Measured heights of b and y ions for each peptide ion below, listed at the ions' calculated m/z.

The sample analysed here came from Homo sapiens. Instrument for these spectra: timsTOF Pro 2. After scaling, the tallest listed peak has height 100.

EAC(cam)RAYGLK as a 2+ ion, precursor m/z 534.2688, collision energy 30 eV
260.197[21.9] "y2"
317.218[17.5] "y3"
480.282[25.4] "y4"
517.219[18.5] "b4"
551.319[28.1] "y5"
588.256[13.5] "b5"
707.420[17.3] "y6"
751.319[32.3] "b6"
808.341[100.0] "b7"
867.451[17.9] "y7"
921.425[47.5] "b8"
938.488[9.0] "y8"

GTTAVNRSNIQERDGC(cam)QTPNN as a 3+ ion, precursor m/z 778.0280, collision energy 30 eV
344.156[69.5] "y3"
445.204[70.1] "y4"
544.273[62.4] "b6"
571.799[14.9] "b11(2+)"
573.263[40.3] "y5"
659.776[100.0] "y11(2+)"
771.885[43.5] "b14(2+)"
880.411[76.0] "b16(2+)"
944.440[45.5] "b17(2+)"
951.927[49.3] "y16(2+)"
994.964[77.3] "b18(2+)"
1087.504[46.8] "y19(2+)"
1100.512[52.0] "b20(2+)"
1318.544[13.0] "y11"

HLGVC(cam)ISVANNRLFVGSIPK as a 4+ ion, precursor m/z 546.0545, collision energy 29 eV
244.166[29.1] "y2"
251.150[40.8] "b2"
251.155[24.7] "y5(2+)"
284.139[38.5] "b5(2+)"
308.172[38.5] "b3"
384.197[45.8] "b7(2+)"
407.240[30.8] "b4"
501.303[25.8] "y5"
567.271[85.9] "b5"
600.372[28.4] "y6"
622.859[72.6] "y11(2+)"
658.378[63.5] "y12(2+)"
680.355[32.1] "b6"
707.912[30.8] "y13(2+)"
747.440[22.1] "y7"
751.428[100.0] "y14(2+)"
767.387[63.9] "b7"
807.970[55.2] "y15(2+)"
866.455[21.4] "b8"
1315.748[20.1] "y12"

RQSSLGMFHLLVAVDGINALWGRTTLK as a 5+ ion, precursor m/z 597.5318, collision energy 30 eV
431.251[70.2] "y7(2+)"
459.231[16.2] "b4"
462.292[36.0] "y4"
487.793[60.1] "y8(2+)"
522.756[48.7] "b9(2+)"
523.311[5.3] "y9(2+)"
579.298[65.3] "b10(2+)"
580.333[100.0] "y10(2+)"
618.393[39.0] "y5"
635.840[59.2] "b11(2+)"
665.385[40.8] "y12(2+)"
675.415[32.9] "y6"
685.374[88.6] "b12(2+)"
720.893[68.4] "b13(2+)"
722.899[55.3] "y13(2+)"
760.377[52.2] "b7"
770.427[56.6] "b14(2+)"
772.433[39.0] "y14(2+)"
827.940[50.0] "b15(2+)"
856.451[47.4] "b16(2+)"
857.486[37.7] "y16(2+)"
861.494[59.7] "y7"
970.570[55.3] "y18(2+)"
974.578[23.2] "y8"
1157.588[34.2] "b10"

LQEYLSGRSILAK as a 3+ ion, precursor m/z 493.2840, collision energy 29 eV
371.193[28.7] "b3"
416.256[37.6] "y8(2+)"
472.798[17.0] "y9(2+)"
517.767[44.6] "b9(2+)"
531.350[21.7] "y5"
554.330[37.0] "y10(2+)"
618.851[71.3] "y11(2+)"
682.880[100.0] "y12(2+)"
687.451[13.1] "y6"
744.473[17.6] "y7"
831.505[28.4] "y8"
944.589[17.6] "y9"
1107.652[30.6] "y10"
1147.611[9.7] "b10"

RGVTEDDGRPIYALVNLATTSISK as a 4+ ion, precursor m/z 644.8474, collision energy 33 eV
414.246[60.3] "b4"
434.261[85.2] "y4"
535.309[20.1] "y5"
636.356[100.0] "y6"
658.315[21.2] "b6"
680.336[84.7] "b12(2+)"
707.393[47.6] "y7"
715.855[45.0] "b13(2+)"
772.397[65.1] "b14(2+)"
820.477[29.1] "y8"
821.931[48.7] "b15(2+)"
878.952[42.3] "b16(2+)"
902.520[34.4] "y17(2+)"
934.520[31.7] "y9"
1033.589[34.4] "y10"